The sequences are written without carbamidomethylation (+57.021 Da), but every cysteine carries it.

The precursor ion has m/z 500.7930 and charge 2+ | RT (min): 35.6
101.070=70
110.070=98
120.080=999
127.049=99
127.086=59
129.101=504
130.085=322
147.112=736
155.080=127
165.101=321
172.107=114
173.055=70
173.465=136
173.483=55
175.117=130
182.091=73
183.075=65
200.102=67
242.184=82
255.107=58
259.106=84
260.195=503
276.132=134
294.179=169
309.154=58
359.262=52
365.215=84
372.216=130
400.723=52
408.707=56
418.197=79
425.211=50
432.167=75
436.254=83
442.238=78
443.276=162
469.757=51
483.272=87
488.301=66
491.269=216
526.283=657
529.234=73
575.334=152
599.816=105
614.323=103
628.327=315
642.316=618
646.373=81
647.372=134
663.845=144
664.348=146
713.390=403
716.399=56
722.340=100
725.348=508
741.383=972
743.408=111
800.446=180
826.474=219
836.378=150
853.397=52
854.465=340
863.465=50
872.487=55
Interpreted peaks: 147.112 y1+ +K | 260.195 y2+ +L | 359.262 y3+ +V | 443.276 y8++ | 529.234 b5+ | 642.316 b6+ +L | 741.383 b7+ +V | 854.465 b8+ +L | 129.101 y1-H2O+ | 130.085 y1-NH3+ | 242.184 y2-H2O+ | 255.107 b2-NH3+ | 614.323 a6+ | 713.390 a7+ | 826.474 a8+
Best hit: DRAEGLVLK (very high, 99%)
Modifications: none | Elemental formula: C43H77N13O14 | Theoretical neutral mass: 999.5713 Da | Precursor error: +0.2 ppm | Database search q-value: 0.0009 | Precursor neutral mass: 999.571 Da
Probable second peptide in the scan: QAGPASVELK/2 at m/z 500.28, with 200.102 b2+ | 425.211 b5+ | 488.301 y4+ | 575.334 y5+ | 646.373 y6+ | 800.446 y8+

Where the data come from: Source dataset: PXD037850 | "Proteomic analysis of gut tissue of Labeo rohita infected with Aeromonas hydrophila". Sample origin: Labeo rohita. Protease for the digest: trypsin. Instrument: Orbitrap Fusion, HCD.